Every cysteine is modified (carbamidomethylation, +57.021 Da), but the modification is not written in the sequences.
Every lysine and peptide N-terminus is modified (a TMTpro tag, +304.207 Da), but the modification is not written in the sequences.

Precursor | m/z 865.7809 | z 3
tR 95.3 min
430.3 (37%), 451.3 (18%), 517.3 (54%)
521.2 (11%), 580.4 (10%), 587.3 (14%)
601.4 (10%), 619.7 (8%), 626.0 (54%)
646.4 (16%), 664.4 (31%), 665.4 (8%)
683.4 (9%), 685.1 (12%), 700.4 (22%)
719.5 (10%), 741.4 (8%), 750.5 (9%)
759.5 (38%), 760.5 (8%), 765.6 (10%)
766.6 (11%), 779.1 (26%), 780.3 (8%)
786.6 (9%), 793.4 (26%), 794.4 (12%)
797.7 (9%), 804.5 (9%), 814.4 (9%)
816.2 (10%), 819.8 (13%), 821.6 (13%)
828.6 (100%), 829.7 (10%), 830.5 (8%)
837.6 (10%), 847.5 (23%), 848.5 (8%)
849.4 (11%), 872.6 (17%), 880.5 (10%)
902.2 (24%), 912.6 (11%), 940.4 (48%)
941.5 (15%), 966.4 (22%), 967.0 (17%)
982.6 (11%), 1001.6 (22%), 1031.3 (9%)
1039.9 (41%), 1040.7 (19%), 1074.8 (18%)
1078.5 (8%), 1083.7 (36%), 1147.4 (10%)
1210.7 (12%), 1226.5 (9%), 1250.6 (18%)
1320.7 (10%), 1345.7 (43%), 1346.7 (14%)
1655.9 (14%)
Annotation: 430.3 is y4, 517.3 is y5, 626.0 is y12^2, 646.4 is b3, 664.4 is y6, 665.4 is y6+i, 683.4 is y13^2, 750.5 is b11^2, 759.5 is b4, 760.5 is b4+i, 779.1 is b12^2, 793.4 is y7, 794.4 is y7+i, 797.7 is y15^2, 828.6 is b13^2, 872.6 is b5, 902.2 is b14^2, 940.4 is y8, 941.5 is y8+i, 966.4 is b15^2 or y18-H2O^2, 1001.6 is b6, 1039.9 is b16^2, 1074.8 is b17-H2O^2, 1083.7 is b17^2, 1250.6 is y12, 1345.7 is b9, 1346.7 is b9+i, 1655.9 is b13
Potential peptides:
1. DLIILENDDPGGVFEFSPASR 99%
Mods: only the fixed ones | Molecular formula: C110[13C]7H180N26[15N]2O38 | Calculated monoisotopic mass: 2594.3189 Da | Mass error: +0.8 ppm | Matched intensity: 65% | Backbone bonds with an ion: 13 of 20 | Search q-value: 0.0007 | Organism: Homo sapiens | Precursor neutral mass: 2594.321 Da | Residues the ladder does not order: D1-I3, N7-D8, P10-G11, P18-R21

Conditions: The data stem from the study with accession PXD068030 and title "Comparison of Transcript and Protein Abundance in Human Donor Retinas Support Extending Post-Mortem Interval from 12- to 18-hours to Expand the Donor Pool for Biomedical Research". The sample was prepared from Homo sapiens. The sample: material: retina (macular punch inferior to fovea); mixed in multiplex: post-mortem interval 12 h and 18 h, 7 donors; fraction: high pH fraction 22% acetonitrile. Cleavage enzyme: trypsin. Acquired on Orbitrap Eclipse with CID. MS2 resolution: low (0.5 m/z tolerance).